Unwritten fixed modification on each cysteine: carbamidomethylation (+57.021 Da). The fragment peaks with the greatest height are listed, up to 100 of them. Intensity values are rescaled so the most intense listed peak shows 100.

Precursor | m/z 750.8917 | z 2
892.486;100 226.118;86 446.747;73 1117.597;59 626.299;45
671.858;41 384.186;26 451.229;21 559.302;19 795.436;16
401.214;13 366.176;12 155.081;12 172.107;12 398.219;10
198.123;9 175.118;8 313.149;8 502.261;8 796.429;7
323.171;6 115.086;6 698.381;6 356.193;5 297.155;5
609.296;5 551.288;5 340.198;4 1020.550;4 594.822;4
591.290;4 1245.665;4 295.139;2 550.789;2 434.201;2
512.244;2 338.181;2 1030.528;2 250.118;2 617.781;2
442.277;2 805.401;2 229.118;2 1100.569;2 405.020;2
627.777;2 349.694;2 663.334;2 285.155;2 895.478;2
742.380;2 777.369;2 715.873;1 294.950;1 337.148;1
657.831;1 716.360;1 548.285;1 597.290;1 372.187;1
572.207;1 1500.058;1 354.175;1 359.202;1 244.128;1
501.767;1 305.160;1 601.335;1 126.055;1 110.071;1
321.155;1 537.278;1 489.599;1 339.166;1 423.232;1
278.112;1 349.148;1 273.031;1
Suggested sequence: ASPGAPQPPPVTPER, probability 0.99
Monoisotopic mass: 1499.7732 Da
Intensity explained: 81%
Backbone bonds with an ion: 12 of 14
Source protein: von Willebrand factor C and EGF domain-containing protein (VWCE, Q96DN2)
Residues: 860-874
Species: Homo sapiens
Precursor neutral mass: 1499.769 Da
Residues whose order the peaks leave open: A1-S2, P13-E14
Marked peaks:
ion	m/z
internal PG	155.08
y1+	175.12
internal PQ-CO	198.12
internal PQ	226.12
a4+	285.16
b4-H2O+	295.14
internal APQ	297.16
b4+	313.15
internal PQP	323.17
internal GAPQ	354.18
a5+	356.19
b5-H2O+	366.18
b5+	384.19
y7++	398.22
y3+	401.21
y8++	446.75
internal PGAPQ	451.23
y9-H2O++	501.77
y4+	502.26
internal PGAPQP	548.29
y10-NH3++	550.79
y10++	559.30
b7-H2O+	591.29
y11++	594.82
y5+	601.34
b7+	609.30
y13++	671.86
y6+	698.38
prec-NH3++	742.38
y7+	795.44
y8+	892.49
y9+	1020.55
b12+	1100.57
y10+	1117.60
y12+	1245.67

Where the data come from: Derived from Homo sapiens. Fragmentation was carried out by HCD.